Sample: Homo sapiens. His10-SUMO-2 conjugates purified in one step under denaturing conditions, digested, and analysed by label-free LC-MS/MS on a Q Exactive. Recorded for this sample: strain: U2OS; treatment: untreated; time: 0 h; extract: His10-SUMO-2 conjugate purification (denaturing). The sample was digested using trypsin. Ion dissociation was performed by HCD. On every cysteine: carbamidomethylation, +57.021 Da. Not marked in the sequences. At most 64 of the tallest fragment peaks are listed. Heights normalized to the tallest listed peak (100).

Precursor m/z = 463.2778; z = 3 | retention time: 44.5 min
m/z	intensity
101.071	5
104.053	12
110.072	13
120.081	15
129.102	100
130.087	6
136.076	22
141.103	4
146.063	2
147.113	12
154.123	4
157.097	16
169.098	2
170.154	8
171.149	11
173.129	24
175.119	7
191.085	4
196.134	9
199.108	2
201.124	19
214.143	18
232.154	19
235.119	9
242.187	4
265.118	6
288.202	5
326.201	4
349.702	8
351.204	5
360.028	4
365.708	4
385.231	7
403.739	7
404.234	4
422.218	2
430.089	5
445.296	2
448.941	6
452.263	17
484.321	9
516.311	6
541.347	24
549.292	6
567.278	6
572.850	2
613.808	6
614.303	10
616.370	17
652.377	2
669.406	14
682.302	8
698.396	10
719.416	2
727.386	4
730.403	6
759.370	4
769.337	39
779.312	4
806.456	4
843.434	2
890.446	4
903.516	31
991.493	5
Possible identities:
#1 (+43.01)-LSLKPHQGPVLR (confidence 0.99)
Mods: carbamylation on the N-terminus; Formula: C62H106N20O16; Calculated monoisotopic mass: 1386.8096 Da; Precursor mass error: +1.4 ppm; Share of listed intensity explained: 52%; Cleavages seen: 10 of 11; From protein: PHD finger protein 12 (PHF12, Q96QT6); Order taken from the database: P9-V10
Peak annotations:
* 101.071 = immonium Q
* 110.072 = immonium H
* 129.102 = a1
* 157.097 = b1
* 173.129 = internal SL-CO
* 175.119 = y1
* 201.124 = internal SL
* 235.119 = internal PH
* 242.187 = internal LK
* 288.202 = y2
* 351.204 = b6-H2O++
* 403.739 = y7++
* 452.263 = y8++
* 484.321 = y4
* 516.311 = y9++
* 541.347 = y5
* 572.850 = y10++
* 616.370 = y11++
* 652.377 = y6-NH3
* 669.406 = y6
* 719.416 = b6
* 806.456 = y7
* 903.516 = y8